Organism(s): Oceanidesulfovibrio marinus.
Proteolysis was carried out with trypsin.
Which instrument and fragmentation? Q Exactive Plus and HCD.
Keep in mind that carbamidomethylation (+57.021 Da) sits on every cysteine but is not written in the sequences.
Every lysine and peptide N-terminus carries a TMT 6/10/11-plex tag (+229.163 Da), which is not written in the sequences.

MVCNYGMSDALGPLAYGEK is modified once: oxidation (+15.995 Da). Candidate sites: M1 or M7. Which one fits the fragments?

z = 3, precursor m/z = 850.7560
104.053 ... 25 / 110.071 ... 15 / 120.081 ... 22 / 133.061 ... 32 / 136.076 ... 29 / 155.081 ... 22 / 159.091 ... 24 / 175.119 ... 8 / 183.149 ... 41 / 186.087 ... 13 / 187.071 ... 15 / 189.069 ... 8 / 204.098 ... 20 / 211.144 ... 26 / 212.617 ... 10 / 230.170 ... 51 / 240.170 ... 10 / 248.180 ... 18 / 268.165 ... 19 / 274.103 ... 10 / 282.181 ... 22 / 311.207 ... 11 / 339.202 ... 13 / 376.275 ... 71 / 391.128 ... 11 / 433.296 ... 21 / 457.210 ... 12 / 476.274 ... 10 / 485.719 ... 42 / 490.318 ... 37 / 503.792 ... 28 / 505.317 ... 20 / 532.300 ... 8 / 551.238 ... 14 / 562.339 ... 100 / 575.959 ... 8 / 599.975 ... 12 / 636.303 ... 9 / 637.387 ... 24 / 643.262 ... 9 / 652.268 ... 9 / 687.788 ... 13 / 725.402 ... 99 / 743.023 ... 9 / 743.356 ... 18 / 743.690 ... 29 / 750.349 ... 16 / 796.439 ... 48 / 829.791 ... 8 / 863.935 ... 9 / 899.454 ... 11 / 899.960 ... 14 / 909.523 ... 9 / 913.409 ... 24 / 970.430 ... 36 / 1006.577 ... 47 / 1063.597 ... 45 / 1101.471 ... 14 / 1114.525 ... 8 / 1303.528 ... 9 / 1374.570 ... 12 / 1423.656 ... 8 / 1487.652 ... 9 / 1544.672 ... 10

The modification must be on M1, not on M7, to fit b4 at 750.349, b5 at 913.409 and b6 at 970.430. It is on M1, making the peptide M[Oxidation]VCNYGMSDALGPLAYGEK.

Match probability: 0.99
Fragment assignments: y1 at 376.275, y2 at 505.317, y3 at 562.339, y4 at 725.402, y5 at 796.439, y6 at 909.523, y7 at 1006.577, y7++ at 503.792, y8 at 1063.597, y8++ at 532.300, b2 at 476.274, b3 at 636.303, b4 at 750.349, b5 at 913.409, b6 at 970.430, b7 at 1101.471, b9 at 1303.528, b10 at 1374.570, b11 at 1487.652, b12 at 1544.672, b11-CH4SO at 1423.656, internal-GP at 155.081, internal-PL-CO at 183.149, internal-DA at 187.071, internal-GM at 189.069, internal-PL at 211.144, internal-LGP at 268.165, internal-SDA at 274.103, internal-PLA at 282.181, internal-ALGP at 339.202, internal-GMSD at 391.128, imm. M at 104.053, imm. Y at 136.076, whole tag at 230.170